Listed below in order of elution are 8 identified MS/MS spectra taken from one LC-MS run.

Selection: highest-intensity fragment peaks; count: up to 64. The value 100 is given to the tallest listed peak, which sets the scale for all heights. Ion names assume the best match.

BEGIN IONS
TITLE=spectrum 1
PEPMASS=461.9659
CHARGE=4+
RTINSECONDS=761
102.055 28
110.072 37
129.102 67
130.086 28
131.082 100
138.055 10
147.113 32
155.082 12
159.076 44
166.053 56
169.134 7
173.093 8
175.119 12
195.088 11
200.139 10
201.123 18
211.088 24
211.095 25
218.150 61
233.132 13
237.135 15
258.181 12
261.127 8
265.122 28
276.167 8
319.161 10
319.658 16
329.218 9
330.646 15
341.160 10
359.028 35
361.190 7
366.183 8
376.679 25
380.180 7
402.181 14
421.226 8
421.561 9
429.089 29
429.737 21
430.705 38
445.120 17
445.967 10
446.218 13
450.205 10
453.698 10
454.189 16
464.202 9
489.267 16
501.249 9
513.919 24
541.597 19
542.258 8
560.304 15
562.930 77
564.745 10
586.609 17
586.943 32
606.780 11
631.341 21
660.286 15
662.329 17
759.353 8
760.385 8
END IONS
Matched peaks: 102.055 imm(E), 110.072 imm(H), 129.102 y1-H2O, 130.086 y1-NH3, 131.082 a2, 147.113 y1, 159.076 b2, 200.139 y2-H2O, 201.123 y2-NH3, 218.150 y2, 445.967 prec-CH4SO++++, 446.218 prec-CH4SO++++ iso1, 489.267 y5, 513.919 y15+++, 542.258 y11++, 560.304 y6, 562.930 y16+++, 586.609 y17+++, 586.943 y17+++ iso1, 606.780 y12++, 631.341 y7, 760.385 y8
Rank 1: SAM[Oxidation]AQKEEGHEAAAAEAK (0.99)
Elemental formula: C74H121N23O30S
Calculated monoisotopic mass: 1843.8370 Da
Explained intensity: 51%
Protein: Probable cell wall elongation regulator TseB (tseB, P54396)
Residues whose order the peaks leave open: A4-K6, E8-H10, A14-E16

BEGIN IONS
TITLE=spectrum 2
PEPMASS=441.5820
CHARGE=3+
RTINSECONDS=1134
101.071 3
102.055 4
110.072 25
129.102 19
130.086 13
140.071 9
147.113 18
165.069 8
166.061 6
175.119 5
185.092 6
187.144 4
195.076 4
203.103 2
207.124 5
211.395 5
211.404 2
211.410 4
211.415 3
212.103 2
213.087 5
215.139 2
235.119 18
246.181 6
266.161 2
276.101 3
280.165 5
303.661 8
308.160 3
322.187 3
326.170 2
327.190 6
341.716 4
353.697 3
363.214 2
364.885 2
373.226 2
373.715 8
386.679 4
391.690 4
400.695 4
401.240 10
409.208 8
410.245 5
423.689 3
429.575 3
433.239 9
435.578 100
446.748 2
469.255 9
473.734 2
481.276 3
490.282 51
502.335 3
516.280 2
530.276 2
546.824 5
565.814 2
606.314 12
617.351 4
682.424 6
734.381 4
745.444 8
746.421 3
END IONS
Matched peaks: 102.055 a1, 110.072 imm(H), 129.102 y1-H2O, 130.086 y1-NH3, 147.113 y1, 187.144 internal-TL-CO, 203.103 a2, 207.124 internal-PH-CO, 213.087 b2-H2O, 215.139 internal-TL, 235.119 internal-PH, 246.181 y2, 266.161 internal-HK, 326.170 b3-H2O, 327.190 y8+++, 353.697 b6++, 363.214 internal-PHK, 364.885 y9+++, 373.226 y6++, 433.239 y7-NH3++, 435.578 prec-H2O+++, 473.734 b8-H2O++, 481.276 y8-H2O++, 490.282 y8++, 530.276 b9-H2O++, 546.824 y9++, 617.351 y5, 734.381 internal-PHKEEI, 745.444 y6
Rank 1: ETLPHKEEIVK (0.99)
Elemental formula: C59H99N15O19
Calculated monoisotopic mass: 1321.7242 Da
Explained intensity: 65%
Protein: Uncharacterized RNA methyltransferase YfjO (yfjO, O31545)
Residues whose order the peaks leave open: E1-T2, P4-H5, E7-I9

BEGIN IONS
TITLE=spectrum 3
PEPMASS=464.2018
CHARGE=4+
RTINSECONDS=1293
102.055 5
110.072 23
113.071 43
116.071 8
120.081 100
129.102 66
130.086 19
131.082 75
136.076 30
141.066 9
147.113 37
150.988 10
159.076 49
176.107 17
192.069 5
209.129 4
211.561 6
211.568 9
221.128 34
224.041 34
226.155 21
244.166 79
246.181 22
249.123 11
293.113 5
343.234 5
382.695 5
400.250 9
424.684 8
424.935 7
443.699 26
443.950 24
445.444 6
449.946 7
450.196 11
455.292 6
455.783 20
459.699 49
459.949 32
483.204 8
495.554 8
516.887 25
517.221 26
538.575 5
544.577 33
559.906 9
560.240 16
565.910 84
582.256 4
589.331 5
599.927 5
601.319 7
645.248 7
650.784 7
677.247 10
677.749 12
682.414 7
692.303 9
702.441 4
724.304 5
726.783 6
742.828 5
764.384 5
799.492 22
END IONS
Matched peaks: 102.055 imm(E), 110.072 imm(H), 120.081 imm(F), 129.102 y1-H2O, 130.086 y1-NH3, 131.082 a2, 136.076 imm(Y), 141.066 b2-H2O, 147.113 y1, 159.076 b2, 221.128 internal-TF-CO, 226.155 y2-H2O, 244.166 y2, 249.123 internal-TF, 293.113 internal-YE, 343.234 y3, 382.695 y6++, 424.684 y13++++, 424.935 y13++++ iso1, 449.946 y14++++, 450.196 y14++++ iso1, 459.699 prec-H2O++++, 459.949 prec-NH3++++, 483.204 y11+++, 516.887 y12+++, 517.221 y12+++ iso1, 565.910 y13+++, 582.256 y9++, 601.319 y5, 650.784 y10++, 692.303 y11-CH4SO++, 724.304 y11++, 764.384 y6
Rank 1: GTFTM[Oxidation]HM[Oxidation]DHYEEVPK (0.99)
Elemental formula: C80H116N20O27S2
Calculated monoisotopic mass: 1852.7760 Da
Explained intensity: 68%
Protein: Elongation factor G (fusA, P80868)
Residues whose order the peaks leave open: M7-H9

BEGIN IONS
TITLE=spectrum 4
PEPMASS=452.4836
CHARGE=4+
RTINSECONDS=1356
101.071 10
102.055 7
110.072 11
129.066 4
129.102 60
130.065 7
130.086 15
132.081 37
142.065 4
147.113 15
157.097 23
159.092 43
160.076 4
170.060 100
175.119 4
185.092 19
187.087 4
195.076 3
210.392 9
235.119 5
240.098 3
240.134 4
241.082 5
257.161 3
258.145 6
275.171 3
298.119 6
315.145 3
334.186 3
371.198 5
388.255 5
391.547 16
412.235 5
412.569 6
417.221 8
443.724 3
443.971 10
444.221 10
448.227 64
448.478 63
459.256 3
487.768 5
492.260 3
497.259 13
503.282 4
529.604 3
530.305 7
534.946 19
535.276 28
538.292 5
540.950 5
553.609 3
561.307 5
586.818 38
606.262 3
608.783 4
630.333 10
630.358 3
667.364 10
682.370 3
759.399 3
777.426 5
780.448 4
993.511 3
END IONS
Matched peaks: 101.071 imm(Q), 102.055 imm(E), 110.072 imm(H), 129.102 y1-H2O, 130.086 y1-NH3, 147.113 y1, 159.092 imm(W), 257.161 y2-H2O, 258.145 y2-NH3, 275.171 y2, 298.119 b2-NH3, 315.145 b2, 371.198 y6-H2O++, 388.255 y3, 412.235 y10+++, 412.569 y10+++ iso1, 448.227 prec-NH3++++, 448.478 prec-NH3++++ iso1, 497.259 y8++, 503.282 y4, 540.950 y13+++, 561.307 y9++, 606.262 internal-PHQQD, 682.370 y11++, 759.399 y6, 993.511 y8
Rank 1: WQEEIKPHQQDLQK (0.99)
Elemental formula: C80H123N23O25
Calculated monoisotopic mass: 1805.9060 Da
Explained intensity: 46%
Protein: Uncharacterized membrane protein YhaH (yhaH, O07516)
Residues whose order the peaks leave open: P7-H8

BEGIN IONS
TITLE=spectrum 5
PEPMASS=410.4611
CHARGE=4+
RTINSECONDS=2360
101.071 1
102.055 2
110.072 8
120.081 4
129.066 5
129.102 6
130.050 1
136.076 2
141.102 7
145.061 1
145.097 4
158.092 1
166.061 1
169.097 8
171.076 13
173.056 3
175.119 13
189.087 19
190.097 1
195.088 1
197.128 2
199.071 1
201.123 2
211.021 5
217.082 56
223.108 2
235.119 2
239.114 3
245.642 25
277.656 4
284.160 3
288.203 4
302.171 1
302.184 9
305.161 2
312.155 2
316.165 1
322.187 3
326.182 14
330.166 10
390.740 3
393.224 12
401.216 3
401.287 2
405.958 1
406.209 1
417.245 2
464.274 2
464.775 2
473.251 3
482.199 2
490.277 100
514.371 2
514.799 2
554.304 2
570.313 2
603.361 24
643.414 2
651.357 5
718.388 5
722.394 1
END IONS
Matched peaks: 101.071 imm(Q), 102.055 imm(E), 110.072 imm(H), 120.081 imm(F), 158.092 y1-NH3, 175.119 y1, 239.114 b2, 288.203 y2, 390.740 y6++, 401.287 y3, 405.958 prec-H2O++++, 406.209 prec-NH3++++, 464.274 y7++, 464.775 y7++ iso1, 482.199 b4, 514.371 y4, 514.799 y8++, 570.313 y9-H2O++, 643.414 y5
Rank 1: THQDETFHELLIR (0.90)
Elemental formula: C72H111N21O23
Calculated monoisotopic mass: 1637.8162 Da
Explained intensity: 13%
Protein: Plipastatin synthase subunit E (ppsE, O31827)
Residues whose order the peaks leave open: T1-H2, Q3-D4

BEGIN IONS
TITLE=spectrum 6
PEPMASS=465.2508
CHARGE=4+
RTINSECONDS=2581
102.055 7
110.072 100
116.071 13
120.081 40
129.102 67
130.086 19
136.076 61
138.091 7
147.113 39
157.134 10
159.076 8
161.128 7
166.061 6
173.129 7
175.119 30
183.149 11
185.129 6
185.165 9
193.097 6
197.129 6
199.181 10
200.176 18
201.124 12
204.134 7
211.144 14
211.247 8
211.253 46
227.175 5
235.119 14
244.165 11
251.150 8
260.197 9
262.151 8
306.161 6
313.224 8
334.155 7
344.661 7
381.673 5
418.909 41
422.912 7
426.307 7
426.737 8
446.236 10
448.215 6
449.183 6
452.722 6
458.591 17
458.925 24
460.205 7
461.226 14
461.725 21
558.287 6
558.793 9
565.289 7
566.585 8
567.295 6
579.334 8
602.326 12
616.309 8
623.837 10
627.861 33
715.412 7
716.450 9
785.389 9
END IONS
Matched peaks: 110.072 imm(H), 136.076 imm(Y), 175.119 y1, 313.224 b3, 426.307 b4, 426.737 y8++, 446.236 y4, 558.793 y10++, 602.326 y6, 616.309 y11++, 715.412 y7
Rank 1: KALLNSDYTHLGVGVDR (0.99)
Elemental formula: C81H132N24O26
Calculated monoisotopic mass: 1856.9745 Da
Explained intensity: 27%
Protein: Uncharacterized membrane protein YlbC (ylbC, O34586)
Residues whose order the peaks leave open: K1-L3, N5-S6, Y8-T9, G12-V13, G14-D16

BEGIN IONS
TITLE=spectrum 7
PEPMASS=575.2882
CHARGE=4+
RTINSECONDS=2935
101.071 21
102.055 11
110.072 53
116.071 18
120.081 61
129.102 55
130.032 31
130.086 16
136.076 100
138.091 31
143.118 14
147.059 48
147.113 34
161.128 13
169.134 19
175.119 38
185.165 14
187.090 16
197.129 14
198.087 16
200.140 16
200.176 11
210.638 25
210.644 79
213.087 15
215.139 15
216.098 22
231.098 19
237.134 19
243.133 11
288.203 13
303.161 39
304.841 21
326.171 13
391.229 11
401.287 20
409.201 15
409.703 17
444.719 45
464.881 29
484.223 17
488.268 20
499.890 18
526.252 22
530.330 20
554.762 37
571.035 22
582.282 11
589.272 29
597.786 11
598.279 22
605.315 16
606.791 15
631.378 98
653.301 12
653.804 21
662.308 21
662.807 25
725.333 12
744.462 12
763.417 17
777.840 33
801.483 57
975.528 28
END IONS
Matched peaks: 101.071 imm(Q), 102.055 imm(E), 110.072 imm(H), 136.076 imm(Y), 175.119 y1, 197.129 internal-LT-H2O, 198.087 internal-SQ-H2O, 213.087 internal-PD, 215.139 internal-LT, 216.098 internal-SQ, 231.098 internal-TE, 237.134 b2, 243.133 internal-EI, 288.203 y2, 303.161 b5++, 401.287 y3, 409.201 b7++, 444.719 b8++, 488.268 y8++, 499.890 b13+++, 526.252 b9++, 530.330 y4, 554.762 b10++, 571.035 prec-NH3++++, 589.272 b11-H2O++, 598.279 b11++, 605.315 b5, 631.378 y5, 653.301 b12-H2O++, 662.308 b12++, 662.807 b12++ iso1, 744.462 y6, 777.840 b14++, 801.483 y7, 975.528 y8
Rank 1: HVRPDPDAYGSQC[+71.0371]GLTEILR (0.90)
Protein: Bifunctional oligoribonuclease and PAP phosphatase NrnA (nrnA, O34600)

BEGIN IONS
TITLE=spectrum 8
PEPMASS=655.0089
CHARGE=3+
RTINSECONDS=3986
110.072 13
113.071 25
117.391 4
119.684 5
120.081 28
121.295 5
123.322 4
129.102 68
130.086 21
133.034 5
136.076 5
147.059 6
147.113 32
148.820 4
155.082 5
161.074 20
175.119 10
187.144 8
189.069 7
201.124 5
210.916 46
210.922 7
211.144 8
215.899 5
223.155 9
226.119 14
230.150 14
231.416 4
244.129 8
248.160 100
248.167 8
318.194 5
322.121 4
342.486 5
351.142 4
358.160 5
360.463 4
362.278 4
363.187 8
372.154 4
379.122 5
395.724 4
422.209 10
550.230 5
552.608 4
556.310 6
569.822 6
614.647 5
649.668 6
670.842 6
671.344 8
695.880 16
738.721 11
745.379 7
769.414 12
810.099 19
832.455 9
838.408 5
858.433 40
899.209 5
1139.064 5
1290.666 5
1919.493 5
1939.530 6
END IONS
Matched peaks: 120.081 imm(F), 129.102 y1-H2O, 130.086 y1-NH3, 147.113 y1, 155.082 a2, 230.150 y2-H2O, 248.160 y2, 363.187 y3, 422.209 b7++, 550.230 internal-C[+71.0371]FID, 670.842 b11++, 671.344 b11++ iso1, 695.880 y11++, 769.414 y12++, 858.433 b14++
Rank 1: [-17.0265]-QADKFNRPIIC[+71.0371]FIDTK (0.90)
Protein: Acetyl-coenzyme A carboxylase carboxyl transferase subunit alpha (accA, O34847)

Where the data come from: The sample was obtained from Bacillus subtilis subsp. subtilis str. 168. The protease used was trypsin. Spectrometer: Q Exactive HF.